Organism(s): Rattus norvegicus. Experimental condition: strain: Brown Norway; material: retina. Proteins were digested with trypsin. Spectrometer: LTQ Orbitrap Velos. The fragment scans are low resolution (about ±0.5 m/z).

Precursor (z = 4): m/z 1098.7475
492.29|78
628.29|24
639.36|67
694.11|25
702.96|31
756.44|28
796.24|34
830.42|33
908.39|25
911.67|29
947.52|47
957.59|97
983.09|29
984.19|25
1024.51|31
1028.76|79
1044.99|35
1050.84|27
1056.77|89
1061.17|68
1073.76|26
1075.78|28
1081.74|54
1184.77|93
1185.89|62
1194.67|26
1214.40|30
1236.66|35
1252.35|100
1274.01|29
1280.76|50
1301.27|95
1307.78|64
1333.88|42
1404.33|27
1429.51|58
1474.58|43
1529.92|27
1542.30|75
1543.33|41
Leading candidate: KGELSDDYPSLQAMGWDGTEVGSFHVQSGAWVCSQFPGYR (confidence 90%)
Modified residues: none
Molecular formula: C195H279N51O62S2
Intensity explained: 49%
Bond coverage: 12 of 39
From protein: Beta-crystallin A4 (Cryba4, P56374)
Location: 119-158
Taxon: Rattus norvegicus
Neutral mass: 4390.961 Da
What each peak is: 492.29 y4 | 639.36 y5 | 694.11 b13-18^2 | 702.96 b13^2 | 908.39 b8 | 911.67 y16^2 | 957.59 y8 | 1028.76 y18^2 | 1056.77 y9 | 1075.78 b10-17 | 1252.35 b35^3 | 1301.27 b36^3 | 1307.78 y24^2 | 1333.88 b12 | 1404.33 b26^2 | 1429.51 y26^2